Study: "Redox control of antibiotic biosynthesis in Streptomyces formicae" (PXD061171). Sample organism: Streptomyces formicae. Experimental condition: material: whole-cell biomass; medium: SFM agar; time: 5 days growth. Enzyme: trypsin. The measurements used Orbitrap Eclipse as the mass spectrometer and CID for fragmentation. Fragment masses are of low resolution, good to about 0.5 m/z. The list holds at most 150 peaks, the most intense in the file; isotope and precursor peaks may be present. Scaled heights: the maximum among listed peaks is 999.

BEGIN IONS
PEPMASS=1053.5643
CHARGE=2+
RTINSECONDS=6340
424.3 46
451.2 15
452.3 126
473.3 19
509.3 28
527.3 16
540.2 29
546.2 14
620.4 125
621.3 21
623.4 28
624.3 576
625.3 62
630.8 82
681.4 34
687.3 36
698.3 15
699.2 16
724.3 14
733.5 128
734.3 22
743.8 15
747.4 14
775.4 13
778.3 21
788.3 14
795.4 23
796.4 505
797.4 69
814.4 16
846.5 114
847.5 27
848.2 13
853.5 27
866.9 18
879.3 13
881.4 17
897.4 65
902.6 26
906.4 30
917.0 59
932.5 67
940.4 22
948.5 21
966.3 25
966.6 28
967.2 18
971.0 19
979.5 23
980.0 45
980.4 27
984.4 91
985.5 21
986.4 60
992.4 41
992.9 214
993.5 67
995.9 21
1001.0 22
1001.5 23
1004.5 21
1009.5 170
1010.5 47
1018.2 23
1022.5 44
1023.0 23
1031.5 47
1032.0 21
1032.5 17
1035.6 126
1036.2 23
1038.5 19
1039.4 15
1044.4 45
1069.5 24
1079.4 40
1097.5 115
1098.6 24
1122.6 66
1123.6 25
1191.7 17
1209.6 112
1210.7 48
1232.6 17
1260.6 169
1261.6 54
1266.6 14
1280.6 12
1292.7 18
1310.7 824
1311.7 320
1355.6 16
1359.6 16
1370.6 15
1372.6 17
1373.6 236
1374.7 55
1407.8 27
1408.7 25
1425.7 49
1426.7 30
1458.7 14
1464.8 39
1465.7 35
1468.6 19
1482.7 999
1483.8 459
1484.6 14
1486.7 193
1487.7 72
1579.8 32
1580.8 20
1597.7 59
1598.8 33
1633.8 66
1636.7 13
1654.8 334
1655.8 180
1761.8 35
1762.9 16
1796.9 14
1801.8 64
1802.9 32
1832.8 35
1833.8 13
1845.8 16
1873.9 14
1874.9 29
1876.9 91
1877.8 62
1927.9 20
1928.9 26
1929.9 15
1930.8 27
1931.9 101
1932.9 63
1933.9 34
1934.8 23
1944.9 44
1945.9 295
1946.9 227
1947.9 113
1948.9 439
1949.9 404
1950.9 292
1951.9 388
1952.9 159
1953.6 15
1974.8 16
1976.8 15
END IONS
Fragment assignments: y4 (473.3), y5 (620.4), y6 (733.5), y7 (846.5), y8 (1009.5), y9 (1122.6), y10 (1209.6), y11 (1310.7), y12 (1425.7), y13 (1482.7), y14 (1597.7), y15 (1654.8), b1 (452.3), b2 (509.3), b3 (624.3), b4 (681.4), b5 (796.4), b6 (897.4), b7 (984.4), b8 (1097.5), b9 (1260.6), b10 (1373.6), b11 (1486.7), b12 (1633.8), b13 (1761.8), b14 (1832.8), b15 (1931.9), y12-H2O (1407.8), y13-H2O (1464.8), y14-H2O (1579.8), b5-H2O (778.3), a1 (424.3), a8 (1069.5), y5 M+1 (621.3), b3 M+1 (625.3), y6 M+1 (734.3), b5 M+1 (797.4), y7 M+1 (847.5), b7 M+1 (985.5), y8 M+1 (1010.5), b8 M+1 (1098.6), y9 M+1 (1123.6), y10 M+1 (1210.7), b9 M+1 (1261.6), y11 M+1 (1311.7), b10 M+1 (1374.7), y12 M+1 (1426.7), y13 M+1 (1483.8), b11 M+1 (1487.7), y14 M+1 (1598.8), y15 M+1 (1655.8), b13 M+1 (1762.9), b14 M+1 (1833.8), b15 M+1 (1932.9)
ID: [TMTpro]-FGDGDTSLYLLFQAVR - very high, 99%
PTMs: a TMTpro tag on the N-terminus
Monoisotopic mass: 2105.1118 Da
Mass error: +1.1 ppm
Matched intensity: 59%
Bonds covered: 15 of 15
Organism: Streptomyces formicae
Measured neutral mass: 2105.114 Da
Order taken from the database: none